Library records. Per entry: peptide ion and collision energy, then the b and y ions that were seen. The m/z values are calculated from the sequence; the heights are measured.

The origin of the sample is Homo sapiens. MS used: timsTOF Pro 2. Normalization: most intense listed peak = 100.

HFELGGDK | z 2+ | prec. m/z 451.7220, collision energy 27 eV
BEGIN PEAKS
    262.140   43 y2
    285.135   65 b2
    376.183   51 y4
    414.177   37 b3
    489.267   51 y5
    527.261   7 b4
    584.283   36 b5
    618.309   100 y6
    641.304   56 b6
    756.331   60 b7
    765.378   43 y7
END PEAKS

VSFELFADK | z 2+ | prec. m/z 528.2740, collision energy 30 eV
BEGIN PEAKS
    262.140   49 y2
    333.177   11 y3
    480.245   41 y4
    593.329   56 y5
    722.372   100 y6
    723.371   36 b6
    869.440   50 y7
    956.472   48 y8
END PEAKS

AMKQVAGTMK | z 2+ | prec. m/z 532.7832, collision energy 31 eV
BEGIN PEAKS
    278.153   84 y2
    436.222   90 y4
    459.238   99 b4
    507.260   63 y5
    558.307   100 b5
    606.328   57 y6
    734.387   92 y7
    862.482   61 y8
END PEAKS

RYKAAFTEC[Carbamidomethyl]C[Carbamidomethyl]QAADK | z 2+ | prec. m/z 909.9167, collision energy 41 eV
BEGIN PEAKS
    262.140   30 y2
    333.177   43 y3
    404.214   54 y4
    448.267   32 b3
    519.304   49 b4
    532.273   34 y5
    590.341   20 b5
    692.303   44 y6
    737.409   12 b6
    838.457   19 b7
    852.334   62 y7
    967.500   14 b8
    981.376   100 y8
    1082.424   71 y9
    1127.530   11 b9
    1229.493   46 y10
    1300.530   23 y11
    1371.567   77 y12
    1415.620   14 b11
    1557.694   6 b13
END PEAKS

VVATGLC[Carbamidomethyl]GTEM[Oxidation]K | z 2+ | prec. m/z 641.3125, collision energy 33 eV
BEGIN PEAKS
    199.144   76 b2
    581.260   100 y5
    701.365   70 b7
    741.291   53 y6
    854.375   16 y7
    911.396   73 y8
    1012.444   37 y9
    1083.481   52 y10
    1135.512   59 b11
    1182.549   44 y11
END PEAKS

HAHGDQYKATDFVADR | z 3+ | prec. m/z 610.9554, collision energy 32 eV
BEGIN PEAKS
    175.119   100 y1
    290.146   55 y2
    361.183   56 y3
    518.211   28 b5
    607.320   48 y5
    646.269   73 b6
    686.307   74 b12^2
    722.347   70 y6
    809.333   39 b7
    811.882   97 y14^2
    823.394   56 y7
    847.400   44 y15^2
    894.432   43 y8
    937.427   21 b8
    1185.590   33 y10
END PEAKS

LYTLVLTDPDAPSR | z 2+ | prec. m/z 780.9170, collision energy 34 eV
BEGIN PEAKS
    277.155   24 b2
    359.204   17 y3
    378.202   64 b3
    430.241   31 y4
    491.286   48 b4
    545.268   18 y5
    590.355   72 b5
    642.321   72 y6
    703.439   44 b6
    757.348   66 y7
    804.487   35 b7
    858.395   97 y8
    919.513   16 b8
    971.479   100 y9
    1070.548   30 y10
    1183.632   18 y11
    1202.630   27 b11
    1284.679   21 y12
    1447.743   5 y13
END PEAKS

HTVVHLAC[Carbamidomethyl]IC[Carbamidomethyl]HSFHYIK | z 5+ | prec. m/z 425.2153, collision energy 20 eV
BEGIN PEAKS
    260.197   66 y2
    338.182   54 b3
    423.260   93 y3
    437.251   46 b4
    459.734   73 b8^2
    466.243   68 y7^2
    516.276   65 b9^2
    560.319   42 y4
    574.310   43 b5
    596.292   26 b10^2
    602.800   87 y9^2
    664.821   62 b11^2
    682.816   100 y10^2
    708.337   68 b12^2
    718.334   31 y11^2
    794.420   80 y6
    918.461   54 b8
END PEAKS

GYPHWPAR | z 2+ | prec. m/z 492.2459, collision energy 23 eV
BEGIN PEAKS
    343.209   100 y3
    455.204   71 b4
    529.288   87 y4
    641.283   49 b5
    666.347   81 y5
    763.400   84 y6
    809.373   68 b7
END PEAKS

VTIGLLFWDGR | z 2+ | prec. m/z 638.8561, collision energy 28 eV
BEGIN PEAKS
    232.140   68 y2
    347.167   67 y3
    371.229   64 b4
    484.313   63 b5
    533.247   74 y4
    597.397   36 b6
    680.315   59 y5
    744.465   34 b7
    793.399   100 y6
    906.483   63 y7
    930.545   52 b8
    963.505   97 y8
    1076.589   49 y9
    1177.636   42 y10
END PEAKS

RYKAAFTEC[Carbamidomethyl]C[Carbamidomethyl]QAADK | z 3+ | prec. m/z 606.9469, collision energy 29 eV
BEGIN PEAKS
    369.208   91 b6^2
    404.214   30 y4
    426.671   52 y7^2
    519.304   36 b4
    532.273   15 y5
    564.269   63 b9^2
    590.341   34 b5
    644.284   64 b10^2
    692.303   77 y6
    737.409   42 b6
    743.832   86 b12^2
    836.864   100 b14^2
    838.457   35 b7
    852.334   57 y7
    967.500   61 b8
    981.376   31 y8
    1082.424   33 y9
    1229.493   68 y10
END PEAKS

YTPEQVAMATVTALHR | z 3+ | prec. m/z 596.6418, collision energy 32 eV
BEGIN PEAKS
    299.177   100 y5^2
    425.262   50 y3
    496.299   34 y4
    585.327   83 y11^2
    597.347   60 y5
    649.356   60 y12^2
    696.415   72 y6
    718.341   33 b6
    762.404   18 y14^2
    789.378   7 b7
    797.463   71 y7
    868.500   29 y8
    920.418   16 b8
    999.540   7 y9
    1070.578   29 y10
    1092.503   68 b10
    1169.646   39 y11
END PEAKS